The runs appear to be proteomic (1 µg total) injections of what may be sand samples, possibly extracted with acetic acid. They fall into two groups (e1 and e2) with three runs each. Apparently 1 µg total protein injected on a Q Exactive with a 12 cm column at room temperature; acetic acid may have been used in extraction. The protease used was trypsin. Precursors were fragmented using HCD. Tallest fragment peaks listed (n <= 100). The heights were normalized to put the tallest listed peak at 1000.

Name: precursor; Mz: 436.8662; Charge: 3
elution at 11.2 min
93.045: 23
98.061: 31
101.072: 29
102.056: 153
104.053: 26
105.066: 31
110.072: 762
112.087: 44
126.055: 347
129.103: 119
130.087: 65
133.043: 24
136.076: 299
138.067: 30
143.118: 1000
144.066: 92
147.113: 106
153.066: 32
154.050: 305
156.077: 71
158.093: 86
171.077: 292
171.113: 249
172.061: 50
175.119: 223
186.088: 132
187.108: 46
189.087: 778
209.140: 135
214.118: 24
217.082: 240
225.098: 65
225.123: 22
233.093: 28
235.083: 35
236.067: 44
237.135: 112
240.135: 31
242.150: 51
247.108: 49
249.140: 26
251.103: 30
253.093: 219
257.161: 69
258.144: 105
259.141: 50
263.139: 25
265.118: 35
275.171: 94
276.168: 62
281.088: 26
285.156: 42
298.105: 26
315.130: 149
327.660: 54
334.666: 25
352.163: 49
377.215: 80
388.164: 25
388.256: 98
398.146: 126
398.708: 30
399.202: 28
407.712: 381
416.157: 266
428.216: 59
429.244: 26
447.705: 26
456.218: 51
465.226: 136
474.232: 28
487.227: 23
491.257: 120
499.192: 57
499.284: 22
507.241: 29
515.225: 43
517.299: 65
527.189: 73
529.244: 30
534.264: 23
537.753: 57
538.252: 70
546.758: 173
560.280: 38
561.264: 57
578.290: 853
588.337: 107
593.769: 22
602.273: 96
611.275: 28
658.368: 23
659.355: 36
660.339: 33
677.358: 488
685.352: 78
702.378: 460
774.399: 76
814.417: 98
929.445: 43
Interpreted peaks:
175.119: y1 +R
276.168: y2 +T
377.215: y3 +T
491.257: y4 +N
578.290: y5 +S
677.358: y6 +V
814.417: y7 +H
407.712: y7²⁺
929.445: y8 +D
465.226: y8²⁺
546.758: y9²⁺ +Y
611.275: y10²⁺ +E
217.082: b2 +SE
158.093: y1-NH3
259.141: y2-NH3
474.232: y4-NH3
560.280: y5-H2O
561.264: y5-NH3
398.708: y7-H2O²⁺
399.202: y7-NH3²⁺
456.218: y8-H2O²⁺
537.753: y9-H2O²⁺
602.273: y10-H2O²⁺
189.087: a2
187.108: internal VS
209.140: internal HV-CO
225.098: internal DH-CO
237.135: internal HV
253.093: internal DH
352.163: internal DHV
416.157: internal YDH
515.225: internal YDHV
102.056: Imm-E
110.072: Imm-H
112.087: Imm-R-NH3
136.076: Imm-Y
538.252: y9-H2O²⁺ iso1
Call: SEYDHVSNTTR
Probability correct: 99%
Mods: none | Chemical formula: C53H81N17O22 | Monoisotopic mass: 1307.5742 Da | Precursor error: +2.0 ppm | Share of listed intensity explained: 54% | Residues the ladder does not order: none
Likely also present: AVNAELQK (2+, m/z 436.75): y1 147.113, b2 171.113, y2 275.171, b3 285.156, y3 388.256, y4 517.299, y5 588.337, y6 702.378